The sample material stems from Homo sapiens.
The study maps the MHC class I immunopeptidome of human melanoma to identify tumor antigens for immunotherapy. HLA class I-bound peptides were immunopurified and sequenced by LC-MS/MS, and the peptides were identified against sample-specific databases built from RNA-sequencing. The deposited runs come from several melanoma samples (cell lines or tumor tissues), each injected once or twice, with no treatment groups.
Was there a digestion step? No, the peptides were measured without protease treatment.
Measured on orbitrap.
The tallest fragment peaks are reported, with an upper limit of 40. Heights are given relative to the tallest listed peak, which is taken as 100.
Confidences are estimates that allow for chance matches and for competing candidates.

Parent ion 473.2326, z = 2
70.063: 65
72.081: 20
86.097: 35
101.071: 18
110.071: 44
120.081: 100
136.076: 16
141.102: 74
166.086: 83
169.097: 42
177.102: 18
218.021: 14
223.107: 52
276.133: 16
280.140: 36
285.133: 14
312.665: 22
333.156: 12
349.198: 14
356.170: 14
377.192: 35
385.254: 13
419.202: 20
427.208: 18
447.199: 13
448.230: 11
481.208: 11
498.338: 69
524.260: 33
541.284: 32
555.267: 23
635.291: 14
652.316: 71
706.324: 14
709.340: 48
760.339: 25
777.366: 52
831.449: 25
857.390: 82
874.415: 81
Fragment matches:
- 166.09: y1 +F
- 223.11: y2 +G
- 635.29: y5 +HFQ
- 706.32: y6 +A
- 777.37: y7 +A
- 874.42: y8 +P
- 169.10: b2 +AP
- 448.23: b5 +AAH
- 333.16: y3-18
- 481.21: y4-17
- 760.34: y7-17
- 857.39: y8-17
- 141.10: a2
- 276.13: int(FQ)
- 280.14: int(AAH)
- 285.13: int(HF)
- 356.17: int(AHF)
- 377.19: int(PAAH)
- 427.21: int(AAHF)
- 524.26: int(PAAHF)
- 652.32: int(PAAHFQ)
- 70.06: imm P
- 101.07: imm Q
- 110.07: imm H
- 120.08: imm F
Leading candidate: APAAHFQGF (99%)
Modifications: none; Molecular formula: C45H60N12O11; Monoisotopic mass: 944.4505 Da; Share of listed intensity explained: 73%; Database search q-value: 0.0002; Taxon: Homo sapiens